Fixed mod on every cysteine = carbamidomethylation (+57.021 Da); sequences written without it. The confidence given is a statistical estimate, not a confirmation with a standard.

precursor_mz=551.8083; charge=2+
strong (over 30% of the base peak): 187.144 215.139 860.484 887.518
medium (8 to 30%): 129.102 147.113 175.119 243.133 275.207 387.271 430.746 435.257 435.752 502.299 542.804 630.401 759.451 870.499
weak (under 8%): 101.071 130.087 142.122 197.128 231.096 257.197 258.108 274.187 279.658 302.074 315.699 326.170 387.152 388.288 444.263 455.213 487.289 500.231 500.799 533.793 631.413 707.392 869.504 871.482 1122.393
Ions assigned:
- 175.119: y1 +R
- 274.187: y2 +V
- 387.271: y3 +I
- 502.299: y4 +D
- 630.401: y5 +K
- 315.699: y5++
- 860.484: y7 +TE
- 430.746: y7++
- 487.289: y8++ +I
- 243.133: b2 +EI
- 326.170: b3-H2O
- 455.213: b4-H2O
- 215.139: a2
- 542.804: parent-H2O++
- 231.096: internal TE
Putative peptide: EITEKDIVR
Posterior probability: 99%
Mods: none
Elemental formula: C47H83N13O17
Monoisotopic mass: 1101.6030 Da
Precursor error: -0.9 ppm
Protein's organism: Liquorilactobacillus hordei
Observed mass: 1101.602 Da
Residues the ladder does not order: T3-E4

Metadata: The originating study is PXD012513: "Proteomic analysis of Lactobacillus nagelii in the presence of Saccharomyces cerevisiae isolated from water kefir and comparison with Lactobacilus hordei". Cultures TCA-precipitated, acetone washed, urea lysis with glass-bead disruption, DTT reduction, chloroacetamide alkylation, trypsin digestion, C18 desalting; nanoLC C18 120 min gradient on Q Exactive HF, data-dependent HCD, label-free. Sample details: organism: Liquorilactobacillus hordei; strain: TMW 1.1822; material: whole culture cells; treatment: none (single culture); time: 10 hour; medium: water kefir medium. Digestion protease: trypsin. Tandem mass spectra were obtained on Q Exactive HF by means of HCD fragmentation.